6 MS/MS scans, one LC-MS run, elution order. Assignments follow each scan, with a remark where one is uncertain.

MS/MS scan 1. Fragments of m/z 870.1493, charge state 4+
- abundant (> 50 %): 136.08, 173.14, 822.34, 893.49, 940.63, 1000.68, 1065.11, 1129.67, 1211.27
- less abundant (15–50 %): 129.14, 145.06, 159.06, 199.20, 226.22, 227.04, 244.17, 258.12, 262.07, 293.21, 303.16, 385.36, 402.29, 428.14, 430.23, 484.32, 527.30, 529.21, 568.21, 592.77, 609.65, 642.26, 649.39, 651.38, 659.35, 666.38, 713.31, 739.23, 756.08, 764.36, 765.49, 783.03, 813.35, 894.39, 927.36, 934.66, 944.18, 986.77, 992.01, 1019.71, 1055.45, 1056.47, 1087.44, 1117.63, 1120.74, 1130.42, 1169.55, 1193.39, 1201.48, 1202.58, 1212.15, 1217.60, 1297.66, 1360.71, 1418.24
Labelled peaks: 136.08 -> Y immonium, 145.06 -> a2, 159.06 -> W immonium, 173.14 -> b2, 227.04 -> b3-NH3, 244.17 -> b3, 430.23 -> b4, 484.32 -> y4, 529.21 -> b5, 642.26 -> b6, 649.39 -> y11²⁺, 666.38 -> y6-NH3, 764.36 -> y13²⁺, 893.49 -> y15²⁺, 927.36 -> y8 or b9, 1000.68 -> y17²⁺, 1055.45 -> y9 or b10, 1065.11 -> y18²⁺, 1129.67 -> y19²⁺, 1169.55 -> y10, 1201.48 -> b11-NH3, 1202.58 -> b11-NH3 isotope, 1211.27 -> y20²⁺ or b21²⁺, 1297.66 -> y11, 1360.71 -> y23²⁺
Assignment: TAAWVLNNGQYEEDVEETEQNQDEAKHAEK isolated at M+2
Estimated probability: 70%
Not ruled out: TAAWVLNN(+0.98)GQYEEDVEETEQNQDEAKHAEK isolated at M+1, 20%
Protein match: RAS protein activator like 2 (Rasal2, E9PW37)

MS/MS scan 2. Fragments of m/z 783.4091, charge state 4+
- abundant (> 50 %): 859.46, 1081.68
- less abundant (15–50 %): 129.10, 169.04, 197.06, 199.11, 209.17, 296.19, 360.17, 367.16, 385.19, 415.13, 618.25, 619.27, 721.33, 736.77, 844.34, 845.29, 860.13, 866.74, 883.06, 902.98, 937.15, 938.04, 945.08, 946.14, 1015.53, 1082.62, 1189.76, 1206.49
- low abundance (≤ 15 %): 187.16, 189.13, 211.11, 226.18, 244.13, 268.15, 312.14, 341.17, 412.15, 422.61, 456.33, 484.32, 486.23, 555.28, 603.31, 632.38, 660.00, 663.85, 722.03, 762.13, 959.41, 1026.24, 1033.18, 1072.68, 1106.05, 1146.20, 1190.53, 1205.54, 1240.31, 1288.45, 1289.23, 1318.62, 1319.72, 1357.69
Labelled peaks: 189.13 -> b2, 268.15 -> b3-H2O, 367.16 -> b4-H2O, 385.19 -> b4, 422.61 -> y7²⁺, 484.32 -> b5, 555.28 -> b6, 618.25 -> y5, 722.03 -> y12²⁺, 844.34 -> y7, 845.29 -> y7 isotope, 859.46 -> y23³⁺, 883.06 -> y24³⁺, 937.15 -> y16-H2O²⁺, 946.14 -> y16²⁺, 959.41 -> y8, 1033.18 -> y18²⁺, 1072.68 -> y19-H2O²⁺, 1081.68 -> y19²⁺, 1146.20 -> y20²⁺, 1189.76 -> y21²⁺, 1240.31 -> y22²⁺, 1288.45 -> y23²⁺, 1319.72 -> b14-H2O
Assignment: TSPVVAPTSEPSSPLHTQ(+0.98)LLKDPEPAFQR
Estimated probability: 80%

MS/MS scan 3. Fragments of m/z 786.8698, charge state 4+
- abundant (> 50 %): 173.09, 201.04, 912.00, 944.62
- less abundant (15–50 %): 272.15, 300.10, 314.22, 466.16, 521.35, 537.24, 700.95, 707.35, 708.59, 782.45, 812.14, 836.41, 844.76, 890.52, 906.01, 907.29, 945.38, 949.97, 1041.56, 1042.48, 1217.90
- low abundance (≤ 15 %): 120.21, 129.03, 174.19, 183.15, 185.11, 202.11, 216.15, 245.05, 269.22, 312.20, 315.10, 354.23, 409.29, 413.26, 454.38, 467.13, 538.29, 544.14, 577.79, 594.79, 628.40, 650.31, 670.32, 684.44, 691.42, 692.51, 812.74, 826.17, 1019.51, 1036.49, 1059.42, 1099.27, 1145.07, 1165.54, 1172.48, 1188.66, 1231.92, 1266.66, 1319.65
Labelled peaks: 173.09 -> a2, 183.15 -> b2-H2O, 201.04 -> b2, 269.22 -> y5²⁺, 272.15 -> y2, 314.22 -> b3, 354.23 -> y7²⁺, 409.29 -> y3, 454.38 -> y9²⁺, 466.16 -> y4, 467.13 -> y4 isotope, 521.35 -> b10²⁺, 537.24 -> y5, 538.29 -> y5 isotope, 650.31 -> y6, 691.42 -> y13²⁺, 707.35 -> y7, 836.41 -> y8, 844.76 -> y23³⁺, 907.29 -> y9, 912.00 -> y25³⁺ or y26-H3PO4³⁺, 944.62 -> y26³⁺, 1019.51 -> y10-NH3, 1036.49 -> y10, 1041.56 -> b10, 1042.48 -> b10 isotope, 1165.54 -> y11, 1217.90 -> y22²⁺ or y23-H3PO4²⁺, 1266.66 -> y23²⁺, 1319.65 -> b26-H3PO4²⁺
Assignment: SLLPSDPM(+15.99)PSKNISLS(+79.97)SEEEAEGLAGHPR
Estimated probability: 50%
Not ruled out: SLLPSDPM(+15.99)PSKNIS(+79.97)LSSEEEAEGLAGHPR, 25%; SLLPSDPM(+15.99)PSKNISLSS(+79.97)EEEAEGLAGHPR, 10%
Protein match: Rab-like protein 6 (Rabl6, Q5U3K5)

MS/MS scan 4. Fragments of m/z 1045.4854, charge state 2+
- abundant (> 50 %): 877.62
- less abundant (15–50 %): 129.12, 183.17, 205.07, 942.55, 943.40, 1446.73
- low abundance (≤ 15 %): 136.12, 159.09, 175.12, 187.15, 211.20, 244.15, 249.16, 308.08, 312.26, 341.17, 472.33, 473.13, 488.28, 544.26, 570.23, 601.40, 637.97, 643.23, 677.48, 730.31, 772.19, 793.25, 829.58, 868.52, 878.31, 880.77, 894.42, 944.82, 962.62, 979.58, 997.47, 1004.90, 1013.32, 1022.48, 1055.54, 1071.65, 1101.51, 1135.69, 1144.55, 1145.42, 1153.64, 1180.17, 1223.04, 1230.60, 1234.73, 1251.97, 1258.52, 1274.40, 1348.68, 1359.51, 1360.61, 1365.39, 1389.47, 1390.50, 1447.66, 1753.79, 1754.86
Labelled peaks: 175.12 -> y1, 187.15 -> b2-H2O, 205.07 -> b2, 308.08 -> a3, 488.28 -> y4, 601.40 -> y5, 643.23 -> b6, 730.31 -> b7 or y6, 877.62 -> y15²⁺, 1101.51 -> y9, 1230.60 -> y10, 1359.51 -> b12 or y11, 1446.73 -> y12, 1447.66 -> y12 isotope, 1753.79 -> y15, 1754.86 -> y15 isotope
Assignment: GM(+15.99)MPPLSEEEELELNAQR isolated at M+1
Estimated probability: 95%
Chemical formula: C86H141N23O33S2 | Protein match: Myocyte-specific enhancer factor 2A (Mef2a, Q60929)

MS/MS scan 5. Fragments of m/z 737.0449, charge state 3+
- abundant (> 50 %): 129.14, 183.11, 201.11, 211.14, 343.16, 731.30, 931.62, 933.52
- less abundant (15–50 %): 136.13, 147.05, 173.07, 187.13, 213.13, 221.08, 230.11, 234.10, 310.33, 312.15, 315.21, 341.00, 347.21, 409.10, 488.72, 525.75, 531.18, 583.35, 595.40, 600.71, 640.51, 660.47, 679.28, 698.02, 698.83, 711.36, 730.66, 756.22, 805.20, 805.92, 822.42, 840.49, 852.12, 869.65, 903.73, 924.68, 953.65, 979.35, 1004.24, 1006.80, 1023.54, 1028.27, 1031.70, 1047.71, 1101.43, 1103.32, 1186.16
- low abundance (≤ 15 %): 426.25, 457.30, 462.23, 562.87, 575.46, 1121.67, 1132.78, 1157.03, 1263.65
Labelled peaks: 129.14 -> y1-H2O, 136.13 -> Y immonium, 147.05 -> y1, 213.13 -> b2-NH3, 230.11 -> b2, 234.10 -> y2, 315.21 -> a3, 343.16 -> b3, 347.21 -> y3, 462.23 -> y4, 583.35 -> y10²⁺, 660.47 -> y17³⁺, 730.66 -> precursor-H2O³⁺, 805.20 -> y14²⁺, 869.65 -> y15²⁺, 931.62 -> b16²⁺, 933.52 -> y16²⁺, 953.65 -> y8, 1031.70 -> b18²⁺, 1047.71 -> y18²⁺, 1263.65 -> y11-NH3
Assignment: NDIQKTLDDIVGRYDDLSK isolated at M+1
Estimated probability: 99%
Chemical formula: C94H154N26O35 | Protein match: Dystonin (Dst, Q91ZU6)

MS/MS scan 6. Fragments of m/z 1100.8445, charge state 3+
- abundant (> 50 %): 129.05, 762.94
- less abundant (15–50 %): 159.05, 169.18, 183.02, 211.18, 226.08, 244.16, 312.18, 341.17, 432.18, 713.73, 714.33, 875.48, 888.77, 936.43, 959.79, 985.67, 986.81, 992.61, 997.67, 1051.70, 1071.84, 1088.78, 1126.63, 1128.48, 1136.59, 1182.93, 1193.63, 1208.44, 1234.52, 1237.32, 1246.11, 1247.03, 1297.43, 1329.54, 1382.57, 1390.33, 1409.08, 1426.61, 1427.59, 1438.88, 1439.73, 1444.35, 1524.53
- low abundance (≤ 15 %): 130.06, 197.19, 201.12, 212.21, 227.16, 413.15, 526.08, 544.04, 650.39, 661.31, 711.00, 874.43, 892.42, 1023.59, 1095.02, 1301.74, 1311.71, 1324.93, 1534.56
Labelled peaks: 129.05 -> y1-H2O, 159.05 -> W immonium, 211.18 -> b2-NH3, 226.08 -> y2-H2O, 244.16 -> y2, 650.39 -> b6, 711.00 -> b13²⁺, 713.73 -> y18³⁺ or y13-H3PO4²⁺, 762.94 -> y13²⁺, 875.48 -> y15-H2O²⁺, 959.79 -> y25³⁺, 1095.02 -> precursor-H2O³⁺, 1128.48 -> y9, 1234.52 -> b12, 1297.43 -> y22²⁺, 1329.54 -> y12-H3PO4, 1390.33 -> y25-H3PO4²⁺ or y24²⁺, 1426.61 -> y13-H3PO4, 1524.53 -> y13
Assignment: KVPVPEGLDLDAWINEPPSDSES(+79.97)EDEKPK
Estimated probability: 55%
Not ruled out: KVPVPEGLDLDAWINEPPSDS(+79.97)ESEDEKPK, 20%

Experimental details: Sample from Mus musculus. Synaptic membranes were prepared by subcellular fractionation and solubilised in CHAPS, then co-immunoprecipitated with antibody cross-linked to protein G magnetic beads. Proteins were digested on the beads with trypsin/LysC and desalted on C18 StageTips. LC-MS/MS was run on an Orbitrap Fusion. Conditions of this sample: strain: Swiss; material: brain synaptic membrane fraction; time: postnatal day 15; extract: co-immunoprecipitation, on-bead tryptic digest. The sample was digested using trypsin. Fragmentation: HCD; instrument: Orbitrap Fusion. Fragment tolerance: 0.5 m/z.